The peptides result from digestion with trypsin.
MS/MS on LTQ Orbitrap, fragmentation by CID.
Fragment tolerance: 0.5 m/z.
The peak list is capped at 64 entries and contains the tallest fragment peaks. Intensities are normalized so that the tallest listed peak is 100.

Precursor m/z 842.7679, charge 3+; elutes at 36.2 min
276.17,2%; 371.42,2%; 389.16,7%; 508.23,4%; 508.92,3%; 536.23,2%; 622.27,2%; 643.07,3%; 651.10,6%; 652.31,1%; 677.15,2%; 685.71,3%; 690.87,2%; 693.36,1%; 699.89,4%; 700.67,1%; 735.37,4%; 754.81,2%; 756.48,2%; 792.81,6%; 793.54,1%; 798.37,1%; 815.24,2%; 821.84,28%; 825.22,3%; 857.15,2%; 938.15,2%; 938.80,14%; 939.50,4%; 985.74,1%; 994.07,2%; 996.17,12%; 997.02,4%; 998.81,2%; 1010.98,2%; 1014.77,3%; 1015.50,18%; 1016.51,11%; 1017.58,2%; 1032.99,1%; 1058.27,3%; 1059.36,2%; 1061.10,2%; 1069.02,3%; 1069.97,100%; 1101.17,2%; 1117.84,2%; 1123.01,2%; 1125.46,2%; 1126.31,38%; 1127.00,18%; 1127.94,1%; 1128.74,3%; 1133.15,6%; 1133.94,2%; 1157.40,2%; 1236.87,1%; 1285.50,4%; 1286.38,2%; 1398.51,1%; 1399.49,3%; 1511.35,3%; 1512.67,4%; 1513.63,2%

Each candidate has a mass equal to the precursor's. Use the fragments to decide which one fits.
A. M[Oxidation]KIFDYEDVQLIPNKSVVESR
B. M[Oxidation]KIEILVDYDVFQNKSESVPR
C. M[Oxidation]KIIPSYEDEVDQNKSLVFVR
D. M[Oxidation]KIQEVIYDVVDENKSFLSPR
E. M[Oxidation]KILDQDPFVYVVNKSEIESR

A - M[Oxidation]KIFDYEDVQLIPNKSVVESR. Tally of matched b and y ions: 25 for A, 7 for B, 5 for C, 5 for D and 7 for E.

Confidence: 99%
Ion assignments: 1069.97 (y18(2+)) | 1126.31 (y19(2+)) | 1015.50 (y9) | 938.80 (y16(2+)) | 996.17 (y17(2+)) | 1016.51 (y9 iso1) | 389.16 (b3) | 1133.15 (b19(2+)) | 651.10 (b5) | 699.89 (b11(2+)) | 1285.50 (b10) | 1058.27 (b8) | 1128.74 (y10) | 685.71 (y12(2+)) | 857.15 (y15(2+)) | 756.48 (b12(2+)) | 1059.36 (b8 iso1) | 1286.38 (b10 iso1)